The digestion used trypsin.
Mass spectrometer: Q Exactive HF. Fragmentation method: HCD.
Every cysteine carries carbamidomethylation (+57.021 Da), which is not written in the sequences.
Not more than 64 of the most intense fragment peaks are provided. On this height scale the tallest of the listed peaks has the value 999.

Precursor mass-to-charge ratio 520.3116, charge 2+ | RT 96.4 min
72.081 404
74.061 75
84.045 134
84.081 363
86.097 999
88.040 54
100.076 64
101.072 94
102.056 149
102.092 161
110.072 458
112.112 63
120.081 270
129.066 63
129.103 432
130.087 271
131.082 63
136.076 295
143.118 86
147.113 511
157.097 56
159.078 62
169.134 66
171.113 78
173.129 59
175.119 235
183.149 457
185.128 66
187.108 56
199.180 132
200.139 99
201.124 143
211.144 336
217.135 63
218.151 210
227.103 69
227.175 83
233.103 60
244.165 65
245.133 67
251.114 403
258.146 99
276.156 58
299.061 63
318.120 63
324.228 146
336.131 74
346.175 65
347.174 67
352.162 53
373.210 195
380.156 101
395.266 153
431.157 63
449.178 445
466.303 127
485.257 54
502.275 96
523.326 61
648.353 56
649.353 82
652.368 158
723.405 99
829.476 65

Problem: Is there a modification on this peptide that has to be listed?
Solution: No, nothing to report.

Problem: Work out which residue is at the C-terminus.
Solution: That is lysine (K).

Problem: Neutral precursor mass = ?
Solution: It comes to 1038.609 Da, via (m/z − 1.00728) × 2.

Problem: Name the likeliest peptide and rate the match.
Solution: LPALQEAGLK
Certainty: 95%
Other contenders: none

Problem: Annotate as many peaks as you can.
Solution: 84.045 E-H2O immonium; 84.081 K-NH3 immonium; 86.097 L/I immonium; 101.072 Q immonium; 102.056 E immonium; 129.103 y1-H2O; 130.087 y1-NH3; 147.113 y1; 183.149 a2; 211.144 b2; 395.266 b4; 523.326 b5; 652.368 b6; 723.405 b7; 829.476 y8

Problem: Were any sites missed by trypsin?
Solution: No site was missed.

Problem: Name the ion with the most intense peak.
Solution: m/z 86.097 represents L/I immonium, namely the immonium ion of leucine or isoleucine.

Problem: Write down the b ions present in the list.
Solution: b2, b4, b5, b6 and b7.